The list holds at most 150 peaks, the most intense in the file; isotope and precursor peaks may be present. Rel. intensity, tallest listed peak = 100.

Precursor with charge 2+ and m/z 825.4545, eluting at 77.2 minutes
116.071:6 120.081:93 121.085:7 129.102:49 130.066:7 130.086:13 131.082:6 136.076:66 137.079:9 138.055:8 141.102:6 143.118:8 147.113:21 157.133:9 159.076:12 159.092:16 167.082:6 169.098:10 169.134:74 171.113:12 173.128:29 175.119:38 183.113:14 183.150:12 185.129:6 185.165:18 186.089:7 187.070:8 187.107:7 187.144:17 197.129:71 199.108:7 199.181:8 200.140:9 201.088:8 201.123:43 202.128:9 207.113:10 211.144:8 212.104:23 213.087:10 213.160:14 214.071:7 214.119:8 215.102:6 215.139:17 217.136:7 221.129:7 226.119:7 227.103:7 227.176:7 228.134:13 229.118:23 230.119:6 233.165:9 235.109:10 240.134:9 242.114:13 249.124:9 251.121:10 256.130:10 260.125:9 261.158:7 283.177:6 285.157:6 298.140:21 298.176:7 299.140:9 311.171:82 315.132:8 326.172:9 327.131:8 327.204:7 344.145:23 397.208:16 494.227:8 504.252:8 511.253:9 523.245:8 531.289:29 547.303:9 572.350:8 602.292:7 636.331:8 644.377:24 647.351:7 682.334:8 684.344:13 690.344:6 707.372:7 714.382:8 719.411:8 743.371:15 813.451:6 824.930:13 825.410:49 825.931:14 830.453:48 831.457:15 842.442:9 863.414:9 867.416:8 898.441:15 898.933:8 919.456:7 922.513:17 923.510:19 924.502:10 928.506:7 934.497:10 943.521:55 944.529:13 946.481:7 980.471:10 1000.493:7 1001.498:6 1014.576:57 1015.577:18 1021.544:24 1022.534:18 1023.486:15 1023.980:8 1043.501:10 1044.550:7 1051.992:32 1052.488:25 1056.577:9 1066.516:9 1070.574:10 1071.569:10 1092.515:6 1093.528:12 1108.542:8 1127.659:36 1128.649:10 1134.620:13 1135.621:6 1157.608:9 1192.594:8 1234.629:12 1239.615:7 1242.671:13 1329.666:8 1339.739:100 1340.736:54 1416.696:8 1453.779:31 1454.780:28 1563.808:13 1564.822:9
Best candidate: PVNPDLALWLGGIER
Estimated probability: 99%
Other possibilities: -
Monoisotopic mass: 1648.8937 Da | Explained intensity: 33% | Cleavages seen: 9 of 14 | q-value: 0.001 | Order not fixed by the main ion series: P1-V2, P4-D5, G11-E14
Ions assigned:
159.092  imm W
169.134  a2
175.119  y1
197.129  b2
228.134  internal LGG
283.177  a3
311.171  b3
326.172  internal PDL
327.131  internal NPD
397.208  internal PDLA
531.289  y5
636.331  b6
644.377  y6
690.344  b7-NH3
707.372  b7
830.453  y7
831.457  y7 isotope
1014.576  y9
1015.577  y9 isotope
1127.659  y10
1339.739  y12
1340.736  y12 isotope
1453.779  y13
1454.780  y13 isotope

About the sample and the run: In terms of species, the sample is from Maribacter sp. MAR_2009_72. Sample details: strain: MAR_2009_72 (DSM 29384); material: cells; medium: HaHa_100V with 0.3 g/L casamino acids; treatment: galactose; dose: 2 g/L; time: harvest at OD600 0.25. Enzyme: trypsin. How were the spectra acquired? On Q Exactive HF, using HCD.